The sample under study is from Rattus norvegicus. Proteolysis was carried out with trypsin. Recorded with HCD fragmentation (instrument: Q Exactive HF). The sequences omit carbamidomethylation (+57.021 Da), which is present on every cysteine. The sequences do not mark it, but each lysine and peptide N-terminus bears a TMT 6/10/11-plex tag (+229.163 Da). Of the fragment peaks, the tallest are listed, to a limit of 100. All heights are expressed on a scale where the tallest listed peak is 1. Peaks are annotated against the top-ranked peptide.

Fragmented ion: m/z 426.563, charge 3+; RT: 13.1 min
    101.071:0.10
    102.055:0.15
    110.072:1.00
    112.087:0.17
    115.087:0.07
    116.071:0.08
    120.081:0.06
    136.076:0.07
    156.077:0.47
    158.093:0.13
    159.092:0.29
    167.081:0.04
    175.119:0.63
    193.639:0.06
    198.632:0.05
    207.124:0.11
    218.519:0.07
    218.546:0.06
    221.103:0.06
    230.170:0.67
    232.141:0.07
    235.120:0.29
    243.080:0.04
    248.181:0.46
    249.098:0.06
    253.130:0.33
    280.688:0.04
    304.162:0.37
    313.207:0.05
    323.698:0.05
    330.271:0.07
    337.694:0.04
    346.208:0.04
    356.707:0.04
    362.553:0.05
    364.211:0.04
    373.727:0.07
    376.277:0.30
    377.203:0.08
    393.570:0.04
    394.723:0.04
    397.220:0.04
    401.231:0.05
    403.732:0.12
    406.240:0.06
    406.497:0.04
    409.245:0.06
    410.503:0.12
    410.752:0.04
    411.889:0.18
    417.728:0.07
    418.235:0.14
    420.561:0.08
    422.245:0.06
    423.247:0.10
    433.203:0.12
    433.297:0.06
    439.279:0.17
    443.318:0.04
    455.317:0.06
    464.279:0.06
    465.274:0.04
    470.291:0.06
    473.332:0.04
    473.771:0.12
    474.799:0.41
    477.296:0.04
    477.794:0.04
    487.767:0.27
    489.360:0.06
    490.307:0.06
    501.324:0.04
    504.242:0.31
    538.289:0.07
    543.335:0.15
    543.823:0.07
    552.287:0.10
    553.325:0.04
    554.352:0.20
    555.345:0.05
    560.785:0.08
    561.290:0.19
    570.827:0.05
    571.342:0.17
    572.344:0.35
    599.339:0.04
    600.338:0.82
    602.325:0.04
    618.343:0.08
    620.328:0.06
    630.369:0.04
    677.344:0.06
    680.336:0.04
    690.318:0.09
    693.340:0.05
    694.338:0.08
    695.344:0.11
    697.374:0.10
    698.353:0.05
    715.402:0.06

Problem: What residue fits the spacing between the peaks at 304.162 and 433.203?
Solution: That is a gap of 129.041, so it matches glutamate (E) (residue mass 129.043).

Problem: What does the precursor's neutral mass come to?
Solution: Evaluating 3 × (m/z − 1.00728) gives 1276.667 Da.

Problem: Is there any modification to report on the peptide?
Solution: No.

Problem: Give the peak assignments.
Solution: 175.119 y_1 +R; 304.162 y_2 +E; 433.203 y_3 +E; 504.242 y_4 +A; 690.318 y_5 +W; 193.639 b_1^2+ +R; 423.247 b_5^2+; 487.767 b_6^2+ +E; 552.287 b_7^2+ +E; 158.093 y_1-NH3; 470.291 b_2-NH3; 571.342 b_3-NH3; 420.561 precursor-H2O^3+; 102.055 E immonium; 112.087 R-NH3 immonium; 159.092 W immonium; 230.170 cleaved tag

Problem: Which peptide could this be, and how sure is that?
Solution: RTTWAEER [0.90]

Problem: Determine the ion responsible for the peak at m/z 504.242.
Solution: m/z 504.242: y_4, the last 4 residues (AEER), charge 1+.

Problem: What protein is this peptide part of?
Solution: LSM family member 14B (Lsm14b, A0A0G2JZY0), residues 464 to 471.

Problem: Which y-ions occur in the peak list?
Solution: y1, y2, y3, y4 and y5.